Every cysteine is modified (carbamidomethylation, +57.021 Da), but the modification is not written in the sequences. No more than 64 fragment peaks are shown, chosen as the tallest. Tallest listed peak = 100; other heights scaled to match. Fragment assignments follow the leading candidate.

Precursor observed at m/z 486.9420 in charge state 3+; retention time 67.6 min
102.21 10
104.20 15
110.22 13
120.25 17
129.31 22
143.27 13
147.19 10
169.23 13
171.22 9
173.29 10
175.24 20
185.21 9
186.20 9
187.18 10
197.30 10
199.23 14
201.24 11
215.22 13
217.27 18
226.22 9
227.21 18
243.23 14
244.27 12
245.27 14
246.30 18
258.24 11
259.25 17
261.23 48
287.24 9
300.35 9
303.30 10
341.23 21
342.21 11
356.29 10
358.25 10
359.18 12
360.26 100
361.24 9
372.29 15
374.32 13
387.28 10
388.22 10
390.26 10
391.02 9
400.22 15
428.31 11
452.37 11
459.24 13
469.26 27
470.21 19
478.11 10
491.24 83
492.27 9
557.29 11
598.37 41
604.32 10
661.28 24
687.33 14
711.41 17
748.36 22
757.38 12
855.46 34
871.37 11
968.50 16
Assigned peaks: y1 = 175.24 | y4 = 360.26 | y5 = 491.24 | y5 2+ = 246.30 | y6 = 604.32 | y7 = 661.28 | y8 = 748.36 | b2 = 186.20 | b6 = 598.37 | b7 = 711.41 | b7 2+ = 356.29 | b9 = 855.46 | b10 = 968.50 | a3 = 287.24 | a4 or b8 2+ = 400.22 | b4 or b9 2+ = 428.31 | y4 isotope = 361.24 | y5 isotope = 492.27
Potential peptides:
* KGEILGISGLMGAGR	99%
Elemental formula: C62H111N19O19S
Monoisotopic mass: 1457.8024 Da
Precursor mass error: +1.2 ppm
Explained intensity: 42%
Cleavages seen: 8 of 14
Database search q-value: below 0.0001
Order taken from the database: K1-G2, E3-G6, G12-G14

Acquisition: The sample under study is from Salmonella phage SPN3US. Experimental condition: material: cells; medium: M9CA medium with glucose. Proteolysis: trypsin. MS instrument: Orbitrap Fusion Lumos. Fragment tolerance: 0.5 m/z.